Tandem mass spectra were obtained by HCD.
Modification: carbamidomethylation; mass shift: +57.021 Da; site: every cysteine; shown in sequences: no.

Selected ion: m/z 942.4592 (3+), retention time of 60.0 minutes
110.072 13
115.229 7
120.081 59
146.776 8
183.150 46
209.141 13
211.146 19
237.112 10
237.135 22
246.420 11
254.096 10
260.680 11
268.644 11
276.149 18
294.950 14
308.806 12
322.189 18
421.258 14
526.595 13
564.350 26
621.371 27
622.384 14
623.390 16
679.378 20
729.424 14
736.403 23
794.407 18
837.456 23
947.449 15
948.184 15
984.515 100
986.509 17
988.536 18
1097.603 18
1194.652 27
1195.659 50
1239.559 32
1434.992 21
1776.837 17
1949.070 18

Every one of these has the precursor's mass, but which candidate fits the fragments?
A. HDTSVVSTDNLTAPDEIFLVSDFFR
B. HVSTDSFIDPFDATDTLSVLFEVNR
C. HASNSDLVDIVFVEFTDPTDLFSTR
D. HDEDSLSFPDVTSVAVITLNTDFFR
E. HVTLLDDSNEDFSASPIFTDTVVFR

Option E. The b and y ions that match come to 1 for A, 1 for B, 0 for C, 1 for D and 13 for E.

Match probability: 99%
Peak assignments: 322.189 y2, 421.258 y3, 621.371 y5, 736.403 y6, 837.456 y7, 984.515 y8, 1097.603 y9, 1194.652 y10, 237.135 b2, 564.350 b5, 679.378 b6, 794.407 b7, 1239.559 b11, 209.141 a2, 183.150 internal PI-CO, 211.146 internal PI, 110.072 immonium H, 120.081 immonium F